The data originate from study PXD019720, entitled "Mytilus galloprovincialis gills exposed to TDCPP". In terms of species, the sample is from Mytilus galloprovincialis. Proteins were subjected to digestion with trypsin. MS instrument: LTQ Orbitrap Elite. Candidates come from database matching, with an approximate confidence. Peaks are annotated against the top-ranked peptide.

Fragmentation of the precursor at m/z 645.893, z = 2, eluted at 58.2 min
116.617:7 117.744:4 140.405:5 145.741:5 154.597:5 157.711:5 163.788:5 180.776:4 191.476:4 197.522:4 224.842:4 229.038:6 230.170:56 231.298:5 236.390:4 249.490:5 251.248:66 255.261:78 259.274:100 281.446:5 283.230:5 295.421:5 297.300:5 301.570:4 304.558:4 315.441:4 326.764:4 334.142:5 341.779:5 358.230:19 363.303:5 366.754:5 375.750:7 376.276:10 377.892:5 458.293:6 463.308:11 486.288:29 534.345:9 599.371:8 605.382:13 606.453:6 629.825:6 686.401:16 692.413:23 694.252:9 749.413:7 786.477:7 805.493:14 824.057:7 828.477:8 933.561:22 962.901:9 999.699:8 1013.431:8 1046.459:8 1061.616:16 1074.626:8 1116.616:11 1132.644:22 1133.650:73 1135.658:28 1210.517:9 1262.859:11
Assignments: 376.276 y1 +K(+229.16) | 463.308 y2 +S | 534.345 y3 +A | 605.382 y4 +A | 692.413 y5 +S | 805.493 y6 +L | 933.561 y7 +Q | 358.230 b1 +(+229.16)-Q | 486.288 b2 +Q | 599.371 b3 +L | 686.401 b4 +S | 828.477 b6 +AA | 458.293 a2 | 230.170 whole tag
Call: (+229.16)-QQLSAASK(+229.16), 0.99
Mods: a TMT 6/10/11-plex tag on the N-terminus and a TMT 6/10/11-plex tag on K8; Calculated mass: 1289.7709 Da; Share of listed intensity explained: 28%; Protein match: Protein fantom (MGAL_10B072550, A0A8B6C3X4); Protein positions: 125-132; Taxon: Mytilus galloprovincialis; Order not shown by the fragments: none